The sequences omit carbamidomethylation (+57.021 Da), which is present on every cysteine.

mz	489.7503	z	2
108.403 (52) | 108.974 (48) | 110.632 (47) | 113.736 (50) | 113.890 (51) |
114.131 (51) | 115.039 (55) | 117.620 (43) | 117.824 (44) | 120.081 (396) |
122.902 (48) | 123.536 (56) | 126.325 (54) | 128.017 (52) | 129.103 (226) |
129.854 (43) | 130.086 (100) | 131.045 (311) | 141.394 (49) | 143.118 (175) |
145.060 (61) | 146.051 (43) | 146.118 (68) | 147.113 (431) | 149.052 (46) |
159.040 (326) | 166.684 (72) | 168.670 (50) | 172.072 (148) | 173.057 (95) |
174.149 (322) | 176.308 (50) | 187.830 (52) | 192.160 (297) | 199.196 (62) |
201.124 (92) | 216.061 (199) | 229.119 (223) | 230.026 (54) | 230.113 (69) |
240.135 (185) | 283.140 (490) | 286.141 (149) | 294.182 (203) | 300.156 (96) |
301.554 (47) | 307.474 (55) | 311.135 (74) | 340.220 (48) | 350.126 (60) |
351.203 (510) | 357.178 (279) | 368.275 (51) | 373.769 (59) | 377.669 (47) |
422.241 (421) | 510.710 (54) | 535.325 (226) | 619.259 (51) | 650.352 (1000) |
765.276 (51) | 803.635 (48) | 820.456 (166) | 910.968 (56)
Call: [Carbamyl]-DGIDLAGFK
Match probability: 99%
Formula: C43H67N11O15
Theoretical neutral mass: 977.4818 Da
Precursor error: +4.3 ppm
Matched intensity: 59%
Backbone bonds with an ion: 8 of 8
Protein's organism: Homo sapiens
Precursor neutral mass: 977.486 Da
Residues the ladder does not order: none
Fragment assignments: 120.081 (immonium F); 129.103 (y1-H2O); 130.086 (y1-NH3); 131.045 (a1); 147.113 (y1); 159.040 (b1); 201.124 (internal-ID-CO); 216.061 (b2); 229.119 (internal-ID); 286.141 (internal-GID); 294.182 (y2); 300.156 (internal-DLA); 311.135 (b3-H2O); 351.203 (y3); 357.178 (internal-DLAG); 422.241 (y4); 535.325 (y5); 650.352 (y6); 820.456 (y8)

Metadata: Sample origin: Homo sapiens. Sample details: clinical group: histologically normal; time: adult; material: esophagus; extract: basic reversed-phase peptide fractionation; method: basic reversed-phase fractionation, LTQ Orbitrap Velos; fraction: 03. Enzymatic digestion was performed using trypsin. The experiment used HCD for fragmentation.